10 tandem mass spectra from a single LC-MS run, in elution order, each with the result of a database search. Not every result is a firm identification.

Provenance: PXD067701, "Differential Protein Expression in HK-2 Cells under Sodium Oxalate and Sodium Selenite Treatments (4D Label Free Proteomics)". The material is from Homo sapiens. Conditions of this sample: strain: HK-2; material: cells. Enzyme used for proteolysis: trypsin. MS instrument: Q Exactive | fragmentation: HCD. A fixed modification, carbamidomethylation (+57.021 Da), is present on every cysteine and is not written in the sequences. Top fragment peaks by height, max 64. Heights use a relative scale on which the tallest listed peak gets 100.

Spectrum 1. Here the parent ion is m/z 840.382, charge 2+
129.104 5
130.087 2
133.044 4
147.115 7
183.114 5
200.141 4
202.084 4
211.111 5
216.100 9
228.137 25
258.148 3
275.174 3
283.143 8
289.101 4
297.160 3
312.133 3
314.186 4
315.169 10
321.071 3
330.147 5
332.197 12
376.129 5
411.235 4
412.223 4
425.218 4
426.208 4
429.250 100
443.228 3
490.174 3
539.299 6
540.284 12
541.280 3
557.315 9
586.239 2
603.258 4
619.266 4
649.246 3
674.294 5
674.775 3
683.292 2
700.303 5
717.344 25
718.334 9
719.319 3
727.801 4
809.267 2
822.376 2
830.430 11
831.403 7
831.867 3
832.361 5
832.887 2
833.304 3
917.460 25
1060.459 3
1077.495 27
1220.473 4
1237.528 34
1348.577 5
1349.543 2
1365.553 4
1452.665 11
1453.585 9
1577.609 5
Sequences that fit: {"INSQCCSLCQPGQK": 0.99}
Source protein: Tumor necrosis factor receptor superfamily member 5 (CD40, P25942); Residues: 33-46; Organism: Homo sapiens
Annotated peaks: 129.104 [y1-H2O], 130.087 [y1-NH3], 133.044 [imm. C(cam)], 147.115 [y1], 200.141 [a2], 202.084 [int. NS], 211.111 [b2-NH3], 216.100 [int. SQ], 228.137 [b2], 258.148 [y2-NH3], 275.174 [y2], 283.143 [int. QPG], 289.101 [int. QC], 297.160 [b3-H2O], 312.133 [int. NSQ-H2O], 314.186 [y3-H2O], 315.169 [b3], 321.071 [int. CC], 330.147 [int. NSQ], 332.197 [y3], 412.223 [y4-NH3], 425.218 [b4-H2O], 426.208 [b4-NH3], 429.250 [y4], 443.228 [b4], 490.174 [int. NSQC], 540.284 [y5-NH3], 557.315 [y5], 586.239 [b5-NH3], 603.258 [b5], 619.266 [y10++], 674.294 [y11-H2O++], 674.775 [y11-NH3++], 683.292 [y11++], 717.344 [y6], 830.430 [y7], 831.867 [precursor-NH3++], 832.361 [precursor-NH3++ isotope], 833.304 [b7-NH3], 917.460 [y8], 1060.459 [y9-NH3], 1077.495 [y9], 1237.528 [y10], 1348.577 [b11]

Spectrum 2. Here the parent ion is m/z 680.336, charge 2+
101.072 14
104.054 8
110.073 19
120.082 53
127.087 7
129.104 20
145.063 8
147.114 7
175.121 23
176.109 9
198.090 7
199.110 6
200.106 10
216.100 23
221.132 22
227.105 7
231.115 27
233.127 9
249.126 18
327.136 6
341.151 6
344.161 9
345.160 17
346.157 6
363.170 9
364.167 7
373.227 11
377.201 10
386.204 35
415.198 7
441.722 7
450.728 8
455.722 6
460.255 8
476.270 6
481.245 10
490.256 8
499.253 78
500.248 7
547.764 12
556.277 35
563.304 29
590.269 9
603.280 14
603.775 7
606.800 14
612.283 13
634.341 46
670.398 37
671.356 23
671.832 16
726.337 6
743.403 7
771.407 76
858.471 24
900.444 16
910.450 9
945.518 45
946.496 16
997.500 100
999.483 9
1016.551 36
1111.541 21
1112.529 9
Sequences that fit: {"FTNPEHASVAMR": 0.99}
Source protein: RNA-binding protein 3 (RBM3, P98179); Residues: 54-65; Organism: Homo sapiens
Annotated peaks: 104.054 [imm. M], 110.073 [imm. H], 120.082 [imm. F], 175.121 [y1], 198.090 [int. TN-H2O], 199.110 [int. PE-CO], 216.100 [int. TN], 221.132 [a2], 227.105 [int. PE], 231.115 [b2-H2O], 249.126 [b2], 341.151 [int. NPE], 345.160 [b3-H2O], 346.157 [int. PEH-H2O], 363.170 [b3], 364.167 [int. PEH], 377.201 [y3], 386.204 [y7++], 441.722 [y8-H2O++], 450.728 [y8++], 476.270 [y4], 499.253 [y9++], 547.764 [y10-NH3++], 556.277 [y10++], 563.304 [y5], 606.800 [y11++], 634.341 [y6], 771.407 [y7], 900.444 [y8], 997.500 [y9], 1111.541 [y10]

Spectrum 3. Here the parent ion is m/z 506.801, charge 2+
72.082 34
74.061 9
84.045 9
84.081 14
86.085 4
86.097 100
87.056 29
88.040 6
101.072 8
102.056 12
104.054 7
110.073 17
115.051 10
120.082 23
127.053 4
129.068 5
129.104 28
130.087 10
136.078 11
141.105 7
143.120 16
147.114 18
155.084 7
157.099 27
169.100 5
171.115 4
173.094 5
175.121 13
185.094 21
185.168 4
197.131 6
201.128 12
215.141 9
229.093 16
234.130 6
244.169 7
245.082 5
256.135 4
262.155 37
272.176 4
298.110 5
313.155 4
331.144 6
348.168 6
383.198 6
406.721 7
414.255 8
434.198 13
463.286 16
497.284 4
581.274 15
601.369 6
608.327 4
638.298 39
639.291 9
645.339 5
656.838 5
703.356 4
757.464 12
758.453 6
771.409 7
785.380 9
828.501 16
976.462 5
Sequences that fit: {"SPAGVQNLVK": 0.85}
Source protein: NAD(P) transhydrogenase, mitochondrial (NNT, Q13423); Residues: 75-84; Organism: Homo sapiens
Annotated peaks: 72.082 [imm. V], 84.045 [imm. Q-NH3], 84.081 [imm. K-NH3], 86.097 [imm. L/I], 87.056 [imm. N], 101.072 [imm. Q], 129.104 [y1-H2O], 130.087 [y1-NH3], 147.114 [y1], 157.099 [a2], 185.094 [b2], 256.135 [b3], 313.155 [b4], 463.286 [y9++], 601.369 [y5], 757.464 [y7], 828.501 [y8]

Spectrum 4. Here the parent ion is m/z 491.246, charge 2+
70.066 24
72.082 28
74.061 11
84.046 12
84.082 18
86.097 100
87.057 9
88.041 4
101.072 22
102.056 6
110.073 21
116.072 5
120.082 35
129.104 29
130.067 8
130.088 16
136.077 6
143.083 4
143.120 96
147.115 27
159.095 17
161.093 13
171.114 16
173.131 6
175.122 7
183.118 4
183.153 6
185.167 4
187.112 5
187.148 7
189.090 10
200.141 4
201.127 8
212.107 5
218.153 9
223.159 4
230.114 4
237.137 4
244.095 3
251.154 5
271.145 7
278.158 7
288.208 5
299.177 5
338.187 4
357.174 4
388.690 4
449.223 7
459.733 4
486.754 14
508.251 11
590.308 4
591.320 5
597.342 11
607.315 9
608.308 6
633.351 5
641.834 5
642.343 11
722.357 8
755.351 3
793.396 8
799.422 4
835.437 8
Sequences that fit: {"TSWVTEMK": 0.80}
Annotated peaks: 72.082 [imm. V], 74.061 [a1], 84.046 [imm. E-H2O], 84.082 [imm. K-NH3], 102.056 [imm. E], 129.104 [y1-H2O], 130.088 [y1-NH3], 147.115 [y1], 159.095 [imm. W], 161.093 [a2], 189.090 [b2], 278.158 [y2], 388.690 [y6-NH3++], 508.251 [y4], 607.315 [y5], 793.396 [y6]

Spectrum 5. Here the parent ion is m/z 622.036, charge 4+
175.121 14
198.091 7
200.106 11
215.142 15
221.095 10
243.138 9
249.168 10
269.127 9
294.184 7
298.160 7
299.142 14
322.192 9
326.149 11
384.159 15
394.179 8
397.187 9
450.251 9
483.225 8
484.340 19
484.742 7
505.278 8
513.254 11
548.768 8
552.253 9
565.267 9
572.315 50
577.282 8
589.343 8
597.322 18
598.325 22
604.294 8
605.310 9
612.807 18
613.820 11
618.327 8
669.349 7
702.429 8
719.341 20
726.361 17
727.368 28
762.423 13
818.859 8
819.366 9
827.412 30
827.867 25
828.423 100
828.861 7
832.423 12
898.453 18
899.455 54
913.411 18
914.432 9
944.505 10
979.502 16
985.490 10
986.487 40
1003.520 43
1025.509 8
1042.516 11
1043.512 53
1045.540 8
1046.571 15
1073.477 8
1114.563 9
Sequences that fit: {"YGYYLGNPAEFHDSSDHHTFK": 0.85}
Source protein: Reticulocalbin-1 (RCN1, Q15293); Residues: 145-165; Organism: Homo sapiens
Annotated peaks: 221.095 [b2], 294.184 [y2], 384.159 [b3], 552.253 [y14+++], 669.349 [y5], 818.859 [y14-H2O++], 819.366 [y14-NH3++], 827.867 [y14++], 913.411 [y16++], 1073.477 [y9]

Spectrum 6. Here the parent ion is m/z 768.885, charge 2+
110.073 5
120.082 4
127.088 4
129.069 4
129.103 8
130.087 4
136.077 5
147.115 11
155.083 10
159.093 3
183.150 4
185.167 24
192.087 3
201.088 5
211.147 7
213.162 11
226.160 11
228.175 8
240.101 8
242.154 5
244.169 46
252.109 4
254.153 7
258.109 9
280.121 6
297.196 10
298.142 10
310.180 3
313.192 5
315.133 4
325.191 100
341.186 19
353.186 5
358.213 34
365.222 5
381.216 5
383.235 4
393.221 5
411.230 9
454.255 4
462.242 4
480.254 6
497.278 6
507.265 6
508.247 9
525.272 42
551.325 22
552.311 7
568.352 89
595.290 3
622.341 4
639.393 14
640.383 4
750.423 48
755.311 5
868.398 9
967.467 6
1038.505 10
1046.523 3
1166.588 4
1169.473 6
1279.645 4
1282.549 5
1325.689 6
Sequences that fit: {"EQLQAVLCSTMEK": 0.90}
Source protein: WD repeat-containing protein 18 (WDR18, Q9BV38); Residues: 377-389; Organism: Homo sapiens
Annotated peaks: 129.103 [y1-H2O], 130.087 [y1-NH3], 147.115 [y1], 240.101 [b2-H2O], 258.109 [b2], 353.186 [b3-H2O], 508.247 [y4], 755.311 [y6], 868.398 [y7], 967.467 [y8], 1038.505 [y9], 1279.645 [y11]

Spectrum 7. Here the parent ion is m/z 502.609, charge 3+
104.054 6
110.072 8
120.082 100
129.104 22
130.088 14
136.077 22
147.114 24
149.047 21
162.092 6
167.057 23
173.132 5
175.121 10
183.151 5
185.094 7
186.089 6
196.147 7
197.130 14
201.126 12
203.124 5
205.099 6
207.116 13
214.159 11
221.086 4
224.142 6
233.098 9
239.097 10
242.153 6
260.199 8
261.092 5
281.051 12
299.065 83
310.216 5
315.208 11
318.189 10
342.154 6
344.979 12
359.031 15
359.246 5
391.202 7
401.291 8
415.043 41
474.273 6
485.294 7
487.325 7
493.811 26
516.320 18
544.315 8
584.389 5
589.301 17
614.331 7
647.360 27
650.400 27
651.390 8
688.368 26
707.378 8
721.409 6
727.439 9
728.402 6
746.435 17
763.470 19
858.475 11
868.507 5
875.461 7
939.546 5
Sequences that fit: {"FSGQFAFHVGLPAK": 0.55}
Annotated peaks: 110.072 [imm. H], 120.082 [imm. F], 129.104 [y1-H2O], 130.088 [y1-NH3], 147.114 [y1], 201.126 [y2-NH3], 207.116 [a2], 315.208 [y3], 868.507 [y8], 939.546 [y9]

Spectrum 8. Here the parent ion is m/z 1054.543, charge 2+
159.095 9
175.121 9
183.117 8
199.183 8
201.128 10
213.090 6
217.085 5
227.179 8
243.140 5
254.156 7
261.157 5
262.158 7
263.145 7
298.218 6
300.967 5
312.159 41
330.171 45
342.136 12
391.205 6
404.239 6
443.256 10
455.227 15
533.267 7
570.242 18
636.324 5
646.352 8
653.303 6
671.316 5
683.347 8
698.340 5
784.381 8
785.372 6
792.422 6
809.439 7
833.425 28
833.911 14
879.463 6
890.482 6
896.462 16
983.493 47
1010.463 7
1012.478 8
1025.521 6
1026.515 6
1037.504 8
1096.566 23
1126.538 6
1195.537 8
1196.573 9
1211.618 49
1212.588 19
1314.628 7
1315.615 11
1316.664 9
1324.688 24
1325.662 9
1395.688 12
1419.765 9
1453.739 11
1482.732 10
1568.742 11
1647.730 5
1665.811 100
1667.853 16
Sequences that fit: {"ISELPDEIDISSYIEQTR": 0.99}
Source protein: Spliceosome RNA helicase DDX39B (DDX39B, Q13838); Residues: 411-428; Organism: Homo sapiens
Annotated peaks: 175.121 [y1], 183.117 [b2-H2O], 201.128 [b2], 213.090 [int. PD], 217.085 [int. SE], 312.159 [b3-H2O], 330.171 [b3], 342.136 [int. PDE], 443.256 [b4], 533.267 [y4], 570.242 [int. PDEID], 646.352 [y5], 784.381 [b7], 809.439 [y6], 833.425 [y14++], 879.463 [b8-H2O], 896.462 [y7], 983.493 [y8], 1012.478 [b9], 1096.566 [y9], 1211.618 [y10], 1212.588 [b11], 1324.688 [y11], 1453.739 [y12], 1568.742 [y13], 1665.811 [y14]

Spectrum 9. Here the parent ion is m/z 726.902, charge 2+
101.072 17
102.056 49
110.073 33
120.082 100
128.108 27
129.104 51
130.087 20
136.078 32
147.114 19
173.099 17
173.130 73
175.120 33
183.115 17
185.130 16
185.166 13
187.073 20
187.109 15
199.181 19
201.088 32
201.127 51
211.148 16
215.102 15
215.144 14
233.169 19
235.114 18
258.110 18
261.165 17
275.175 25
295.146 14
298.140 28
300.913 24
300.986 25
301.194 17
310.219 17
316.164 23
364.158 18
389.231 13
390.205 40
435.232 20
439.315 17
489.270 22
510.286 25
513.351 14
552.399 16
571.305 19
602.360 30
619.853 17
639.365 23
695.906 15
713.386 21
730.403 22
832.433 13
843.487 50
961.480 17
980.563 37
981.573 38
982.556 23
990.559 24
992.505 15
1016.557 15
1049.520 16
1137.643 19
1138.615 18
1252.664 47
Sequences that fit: {"VTDFFLQLVDAGK": 0.99}
Source protein: Leucine-rich PPR motif-containing protein, mitochondrial (LRPPRC, P42704); Residues: 1254-1266; Organism: Homo sapiens
Annotated peaks: 101.072 [imm. Q], 120.082 [imm. F], 129.104 [y1-H2O], 130.087 [y1-NH3], 147.114 [y1], 173.130 [a2], 183.115 [b2-H2O], 187.109 [y2-NH3], 201.127 [b2], 275.175 [y3], 298.140 [b3-H2O], 390.205 [y4], 489.270 [y5], 602.360 [y6], 713.386 [y7-NH3], 730.403 [y7], 843.487 [y8], 990.559 [y9], 1137.643 [y10], 1252.664 [y11]

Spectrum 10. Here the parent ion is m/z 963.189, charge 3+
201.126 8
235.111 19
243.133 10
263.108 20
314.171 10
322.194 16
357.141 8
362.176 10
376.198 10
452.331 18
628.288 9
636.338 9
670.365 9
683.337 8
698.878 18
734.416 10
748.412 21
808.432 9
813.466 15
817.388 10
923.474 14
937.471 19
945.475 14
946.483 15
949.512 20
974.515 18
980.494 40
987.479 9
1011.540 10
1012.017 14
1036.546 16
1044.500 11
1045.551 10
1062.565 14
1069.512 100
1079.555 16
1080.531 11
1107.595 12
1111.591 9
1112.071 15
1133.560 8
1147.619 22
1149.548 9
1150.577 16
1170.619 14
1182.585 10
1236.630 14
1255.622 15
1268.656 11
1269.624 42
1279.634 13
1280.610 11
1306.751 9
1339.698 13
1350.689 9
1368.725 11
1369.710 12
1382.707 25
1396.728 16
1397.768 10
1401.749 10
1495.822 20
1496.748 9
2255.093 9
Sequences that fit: {"KPLLPYTPGSDVAGVIEAVGDNASAFKK(+43.01)": 0.25, "KPLLPYTPGSDVAGVIEAVGDNASAFK(+43.01)K": 0.15}
Annotated peaks for the first candidate: 314.171 [int. IEA], 357.141 [int. PGSD], 452.331 [b4], 670.365 [b13++], 698.878 [b14++], 748.412 [b15++], 808.432 [y7], 923.474 [y8], 974.515 [b20-NH3++], 980.494 [y9], 1079.555 [y10], 1133.560 [y11-NH3], 1150.577 [y11], 1279.634 [y12], 1396.728 [b14], 1495.822 [b15]